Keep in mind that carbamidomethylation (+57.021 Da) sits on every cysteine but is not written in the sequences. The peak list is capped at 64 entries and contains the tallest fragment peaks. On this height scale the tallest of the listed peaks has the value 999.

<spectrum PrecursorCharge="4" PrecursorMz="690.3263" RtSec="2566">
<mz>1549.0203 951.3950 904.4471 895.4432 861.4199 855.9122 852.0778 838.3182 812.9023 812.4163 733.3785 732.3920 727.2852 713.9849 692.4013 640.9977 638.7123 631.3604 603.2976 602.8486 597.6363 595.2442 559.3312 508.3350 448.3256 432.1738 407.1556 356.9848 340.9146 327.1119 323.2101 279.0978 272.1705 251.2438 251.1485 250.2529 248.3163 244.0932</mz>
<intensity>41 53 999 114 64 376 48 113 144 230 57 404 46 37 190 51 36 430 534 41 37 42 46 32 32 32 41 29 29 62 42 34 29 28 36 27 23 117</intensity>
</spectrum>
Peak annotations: 272.1705 y(2) +PR | 559.3312 y(10)++ | 602.8486 y(11)++ +S | 631.3604 y(12)++ +G | 732.3920 y(14)++ +SD | 812.4163 y(15)++ +C | 855.9122 y(16)++ +S | 904.4471 y(17)++ +P | 603.2976 y(17)+++ | 640.9977 y(18)+++ +L | 432.1738 b(4) | 595.2442 b(5) +Y | 838.3182 b(7) +DQ | 951.3950 b(8) +L | 895.4432 y(17)-H2O++ | 244.0932 int QD | 279.0978 int DY | 323.2101 int PPK | 407.1556 int QDY
Match: TSQDYDQLPSCSDGSQAPARPPKPR
Est. probability: 0.90
Other candidates: -
Elemental formula: C114H180N36O42S | Monoisotopic mass: 2757.2777 Da | Protein: E3 ubiquitin-protein ligase CBL-B (CBLB, Q13191) | Residues: 885-909 | Neutral mass: 2757.276 Da | Residues whose order the peaks leave open: T1-D4, D6-Q7, S12-D13, Q16-K23, P24-R25

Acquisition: organism=Homo sapiens. Experimental condition: material: cells; treatment: EGF; extract: EGFR immunoprecipitate; method: AP-MS, Q Exactive. Cleavage enzyme: trypsin. For these spectra the fragmentation method was HCD.